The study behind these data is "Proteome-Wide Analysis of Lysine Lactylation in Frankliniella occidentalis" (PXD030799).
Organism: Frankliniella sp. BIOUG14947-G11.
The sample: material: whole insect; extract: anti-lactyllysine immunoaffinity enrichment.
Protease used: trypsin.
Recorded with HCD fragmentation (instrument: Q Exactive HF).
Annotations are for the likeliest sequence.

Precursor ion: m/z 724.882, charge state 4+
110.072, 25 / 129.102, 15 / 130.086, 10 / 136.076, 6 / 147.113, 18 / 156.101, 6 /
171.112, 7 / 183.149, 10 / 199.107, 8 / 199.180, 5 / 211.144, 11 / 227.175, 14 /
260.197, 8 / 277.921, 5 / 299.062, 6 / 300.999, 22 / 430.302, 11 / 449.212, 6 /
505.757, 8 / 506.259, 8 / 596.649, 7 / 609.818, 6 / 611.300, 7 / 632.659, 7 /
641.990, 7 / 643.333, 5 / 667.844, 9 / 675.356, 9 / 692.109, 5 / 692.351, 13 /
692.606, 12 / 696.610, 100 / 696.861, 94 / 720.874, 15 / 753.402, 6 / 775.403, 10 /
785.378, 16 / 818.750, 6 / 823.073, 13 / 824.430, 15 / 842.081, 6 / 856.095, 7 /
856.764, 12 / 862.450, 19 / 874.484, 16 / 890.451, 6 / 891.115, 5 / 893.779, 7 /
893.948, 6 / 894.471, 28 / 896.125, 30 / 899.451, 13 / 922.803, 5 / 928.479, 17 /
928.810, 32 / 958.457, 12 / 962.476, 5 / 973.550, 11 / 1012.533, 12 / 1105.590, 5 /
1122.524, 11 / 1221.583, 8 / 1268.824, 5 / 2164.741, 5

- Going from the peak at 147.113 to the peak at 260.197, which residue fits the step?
  Observed 113.084, residue mass 113.084, matched to leucine or isoleucine (L/I).

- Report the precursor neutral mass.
  A neutral mass of 2895.499 Da follows from (m/z − 1.00728) × 4.

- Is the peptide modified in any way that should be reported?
  Yes. To report: hydroxyisobutyrylation on K20.

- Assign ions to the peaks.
  147.113 (y1 +K), 260.197 (y2 +I), 430.302 (y4 +VA), 874.484 (y7 +DK(hib)D), 973.550 (y8 +V), 894.471 (y15²⁺), 596.649 (y15³⁺), 1012.533 (y17²⁺ +HV), 675.356 (y17³⁺), 1105.590 (y19²⁺ +SV), 775.403 (y20³⁺ +N), 824.430 (y21³⁺ +F), 862.450 (y22³⁺ +N), 896.125 (y23³⁺ +T), 928.479 (y24³⁺ +P), 696.610 (y24⁴⁺), 211.144 (b2 +IP), 505.757 (b9²⁺), 893.948 (b16²⁺), 962.476 (b17²⁺ +H), 641.990 (b17³⁺), 823.073 (b21³⁺), 856.095 (b22³⁺ +V), 129.102 (y1-H2O), 130.086 (y1-NH3), 753.402 (y13-NH3²⁺), 183.149 (a2), 110.072 (imm H), 506.259 (b9²⁺ isotope), 696.861 (y24⁴⁺ isotope), 928.810 (y24³⁺ isotope)

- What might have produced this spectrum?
  IPTNFNSVHVHQNINAHVDK(hib)DVAIK
Probability: 90%